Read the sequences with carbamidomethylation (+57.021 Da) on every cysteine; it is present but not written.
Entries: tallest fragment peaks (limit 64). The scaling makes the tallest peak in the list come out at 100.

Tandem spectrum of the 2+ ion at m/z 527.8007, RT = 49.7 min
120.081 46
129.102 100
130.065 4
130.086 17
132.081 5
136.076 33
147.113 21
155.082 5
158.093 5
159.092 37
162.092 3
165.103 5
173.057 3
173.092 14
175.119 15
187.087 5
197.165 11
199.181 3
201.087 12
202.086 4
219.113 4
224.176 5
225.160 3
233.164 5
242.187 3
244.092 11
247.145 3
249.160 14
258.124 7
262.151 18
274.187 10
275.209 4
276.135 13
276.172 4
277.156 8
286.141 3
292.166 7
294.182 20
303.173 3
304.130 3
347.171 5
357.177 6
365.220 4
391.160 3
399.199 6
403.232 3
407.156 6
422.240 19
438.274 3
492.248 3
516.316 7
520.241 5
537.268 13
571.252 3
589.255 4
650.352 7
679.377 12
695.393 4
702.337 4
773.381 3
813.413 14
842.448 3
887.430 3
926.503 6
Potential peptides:
#1 KLYIDGAFK	99%
PTMs: none; Calculated mass: 1053.5859 Da; Share of listed intensity explained: 57%; Cleavages seen: 8 of 8; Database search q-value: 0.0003; Protein match: Outer membrane protein assembly factor BamA (TDE_2601, Q73JH4); Taxon: Treponema denticola; Neutral mass: 1053.587 Da; Order taken from the database: none
Assigned peaks: 120.081 [imm F], 129.102 [y1-H2O], 130.086 [y1-NH3], 136.076 [imm Y], 147.113 [y1], 224.176 [b2-H2O], 225.160 [b2-NH3], 242.187 [b2], 244.092 [DGA internal], 276.135 [GAF internal], 276.172 [y2-H2O], 277.156 [y2-NH3], 286.141 [IDG internal], 294.182 [y2], 357.177 [IDGA internal], 365.220 [y3], 391.160 [DGAF internal], 422.240 [y4], 520.241 [y5-NH3], 537.268 [y5], 650.352 [y6], 813.413 [y7], 926.503 [y8]

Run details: Source species: Treponema denticola ATCC 35405. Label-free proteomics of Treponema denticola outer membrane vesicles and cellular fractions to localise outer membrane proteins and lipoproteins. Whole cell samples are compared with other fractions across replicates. Recorded for this sample: strain: ATCC 35405. Proteins were digested with trypsin. Mass spectrometer Q Exactive, fragmentation HCD.